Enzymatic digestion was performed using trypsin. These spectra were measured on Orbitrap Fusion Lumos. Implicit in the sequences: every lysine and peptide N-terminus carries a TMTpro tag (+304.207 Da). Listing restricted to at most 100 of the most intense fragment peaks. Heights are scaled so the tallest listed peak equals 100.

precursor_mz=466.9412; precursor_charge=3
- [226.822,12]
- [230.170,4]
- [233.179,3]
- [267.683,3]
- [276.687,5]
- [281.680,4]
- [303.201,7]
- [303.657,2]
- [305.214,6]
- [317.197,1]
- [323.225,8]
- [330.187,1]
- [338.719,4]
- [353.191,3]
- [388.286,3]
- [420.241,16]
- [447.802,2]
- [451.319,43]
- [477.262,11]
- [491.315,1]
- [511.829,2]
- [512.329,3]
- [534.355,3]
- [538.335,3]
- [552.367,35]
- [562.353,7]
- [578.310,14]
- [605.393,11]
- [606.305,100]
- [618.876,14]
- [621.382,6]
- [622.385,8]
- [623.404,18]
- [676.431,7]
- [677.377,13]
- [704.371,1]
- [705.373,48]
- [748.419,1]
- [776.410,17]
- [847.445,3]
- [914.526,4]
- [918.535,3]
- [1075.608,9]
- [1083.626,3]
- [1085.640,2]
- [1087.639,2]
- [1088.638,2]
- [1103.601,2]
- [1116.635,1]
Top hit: N[Deamidated]GEVAATK [0.99]
Modifications: deamidation on N1
Share of listed intensity explained: 76%
Bond coverage: 7 of 7
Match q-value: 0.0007
Measured neutral mass: 1397.802 Da
Annotation:
y2-H2O++ 267.683
y2++ 276.687
y3-H2O++ 303.201
tag ion 305.214
y4-H2O++ 338.719
b1 420.241
y1 451.319
b2 477.262
y2-H2O 534.355
y2 552.367
a3 578.310
y3-H2O 605.393
b3 606.305
y3 623.404
y4-H2O 676.431
a4 677.377
b4 705.373
a5 748.419
b5 776.410
b6 847.445